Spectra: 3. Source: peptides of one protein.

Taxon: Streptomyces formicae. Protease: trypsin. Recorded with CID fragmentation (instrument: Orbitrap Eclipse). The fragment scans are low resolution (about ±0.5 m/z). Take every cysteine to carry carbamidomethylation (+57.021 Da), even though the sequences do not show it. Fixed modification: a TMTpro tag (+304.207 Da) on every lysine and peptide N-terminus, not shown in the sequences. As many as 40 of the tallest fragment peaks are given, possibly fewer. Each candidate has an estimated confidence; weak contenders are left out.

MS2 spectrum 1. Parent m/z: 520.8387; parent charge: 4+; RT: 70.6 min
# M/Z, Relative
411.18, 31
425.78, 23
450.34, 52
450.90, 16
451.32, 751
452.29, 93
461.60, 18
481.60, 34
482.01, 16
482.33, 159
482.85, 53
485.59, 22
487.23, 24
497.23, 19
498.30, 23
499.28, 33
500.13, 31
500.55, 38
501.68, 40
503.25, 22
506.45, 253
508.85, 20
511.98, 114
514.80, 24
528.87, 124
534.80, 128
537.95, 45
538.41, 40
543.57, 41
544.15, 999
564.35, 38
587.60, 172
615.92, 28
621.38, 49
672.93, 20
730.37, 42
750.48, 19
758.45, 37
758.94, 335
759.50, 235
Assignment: KIIPIGNDGIK
Est. probability: 99%
Lower-ranked matches: -
Peaks accounted for: y1 (451.32), y2 (564.35), y3 (621.38), b3²⁺ (482.33), b5²⁺ (587.60), b9²⁺ (758.94), y1 iso1 (452.29)

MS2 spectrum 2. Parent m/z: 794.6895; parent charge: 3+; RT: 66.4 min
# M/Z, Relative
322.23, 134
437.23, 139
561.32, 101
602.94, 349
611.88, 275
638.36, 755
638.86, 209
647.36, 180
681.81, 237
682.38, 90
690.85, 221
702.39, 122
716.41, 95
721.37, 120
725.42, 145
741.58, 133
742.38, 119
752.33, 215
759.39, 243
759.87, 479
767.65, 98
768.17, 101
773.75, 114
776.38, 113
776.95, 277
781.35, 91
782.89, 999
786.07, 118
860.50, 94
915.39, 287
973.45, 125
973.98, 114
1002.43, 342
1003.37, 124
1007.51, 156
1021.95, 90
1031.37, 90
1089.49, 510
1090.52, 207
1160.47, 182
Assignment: SFYTGM[+15.9949]GGTASSYDEADFR
Est. probability: 99%
Lower-ranked matches: -
Peaks accounted for: y2 (322.23), y3 (437.23), y6 (752.33), y7 (915.39), y8 (1002.43), y9 (1089.49), y10 (1160.47), b3 (702.39), b5 (860.50), b6 (1007.51), b9²⁺ (611.88), b10²⁺ (647.36), b11²⁺ (690.85), b16²⁺ (973.45), y15-H2O²⁺ (781.35), b9-H2O²⁺ (602.94), b10-H2O²⁺ (638.36), b11-H2O²⁺ (681.81), b12-H2O²⁺ (725.42), b17-H2O²⁺ (1021.95), y8 iso1 (1003.37), y9 iso1 (1090.52)

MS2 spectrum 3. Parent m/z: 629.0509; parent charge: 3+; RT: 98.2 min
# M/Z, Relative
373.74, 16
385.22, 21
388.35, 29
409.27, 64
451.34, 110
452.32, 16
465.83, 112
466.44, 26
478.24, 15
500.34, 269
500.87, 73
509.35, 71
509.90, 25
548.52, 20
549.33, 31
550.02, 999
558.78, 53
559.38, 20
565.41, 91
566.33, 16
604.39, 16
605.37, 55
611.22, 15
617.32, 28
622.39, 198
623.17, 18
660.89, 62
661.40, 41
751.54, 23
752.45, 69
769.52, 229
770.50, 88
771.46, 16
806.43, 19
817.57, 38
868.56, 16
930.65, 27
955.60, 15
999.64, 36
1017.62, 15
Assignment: VTLAGALSVFGNK
Est. probability: 99%
Lower-ranked matches: -
Peaks accounted for: y1 (451.34), y2 (565.41), y3 (622.39), y4 (769.52), y4²⁺ (385.22), y6 (955.60), b6 (817.57), b6²⁺ (409.27), b7 (930.65), b7²⁺ (465.83), b8 (1017.62), b8²⁺ (509.35), b11²⁺ (660.89), y3-NH3 (605.37), y4-H2O (751.54), y4-NH3 (752.45), b8-H2O (999.64), b8-H2O²⁺ (500.34), b9-H2O²⁺ (550.02), y1 iso1 (452.32), y2 iso1 (566.33), y4 iso1 (770.50)

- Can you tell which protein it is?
  Cytochrome (KY5_7053c, A0A291QK38).

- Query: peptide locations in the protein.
  SFYTGMGGTASSYDEADFR (207-225), VTLAGALSVFGNK (322-334), KIIPIGNDGIK (718-728).

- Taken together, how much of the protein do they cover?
  Sequence coverage is 6% (43 of 781 residues).